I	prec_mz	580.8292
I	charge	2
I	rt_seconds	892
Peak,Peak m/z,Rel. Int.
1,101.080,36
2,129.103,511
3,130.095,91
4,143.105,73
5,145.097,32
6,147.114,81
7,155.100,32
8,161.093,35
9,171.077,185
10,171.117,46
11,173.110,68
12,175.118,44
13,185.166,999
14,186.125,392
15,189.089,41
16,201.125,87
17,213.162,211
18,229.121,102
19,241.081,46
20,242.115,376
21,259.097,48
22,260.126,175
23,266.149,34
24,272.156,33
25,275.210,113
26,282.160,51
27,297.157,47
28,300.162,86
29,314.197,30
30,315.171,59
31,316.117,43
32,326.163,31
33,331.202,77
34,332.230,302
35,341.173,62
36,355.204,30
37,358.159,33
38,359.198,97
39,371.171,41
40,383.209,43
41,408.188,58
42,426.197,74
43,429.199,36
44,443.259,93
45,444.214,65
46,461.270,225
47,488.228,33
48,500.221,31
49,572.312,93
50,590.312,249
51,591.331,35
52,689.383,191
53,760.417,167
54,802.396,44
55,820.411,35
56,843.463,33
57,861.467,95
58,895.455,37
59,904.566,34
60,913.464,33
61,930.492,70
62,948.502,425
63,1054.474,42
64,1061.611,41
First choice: VISTAVEEGKK
Chance of being right: 99%
Other contenders: -
Modified residues: none | Elemental formula: C50H89N13O18 | Monoisotopic mass: 1159.6449 Da | Error: -0.9 ppm | Share of listed intensity explained: 74% | Cleavages seen: 9 of 10 | Protein: Small ribosomal subunit protein uS2 (rpsB, Q8NP01) | Taxon: Corynebacterium glutamicum | Observed mass: 1159.644 Da | Residues the ladder does not order: V1-I2
Matched peaks:
147.11	y1+ +K
275.21	y2+ +K
332.23	y3+ +G
461.27	y4+ +E
590.31	y5+ +E
689.38	y6+ +V
760.42	y7+ +A
861.47	y8+ +T
948.50	y9+ +S
213.16	b2+ +VI
129.10	y1-H2O+
443.26	y4-H2O+
843.46	y8-H2O+
930.49	y9-H2O+
185.17	a2+
572.31	precursor-NH3++
161.09	int. ST-CO
171.08	int. ST-H2O
186.13	int. GK
189.09	int. ST
201.13	int. IS
229.12	int. VE
242.12	int. STA-H2O
260.13	int. STA
358.16	int. VEE
429.20	int. AVEE

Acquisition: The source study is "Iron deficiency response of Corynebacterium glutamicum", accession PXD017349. The biological source of the sample is Corynebacterium glutamicum ATCC 13032. Sample details: strain: ATCC 13032; genotype: wild type; material: cells; medium: glucose minimal medium; time: late exponential phase; treatment: regular iron; dose: 36 µM iron. Proteins were digested with trypsin. Note that the instrument was TripleTOF 6600.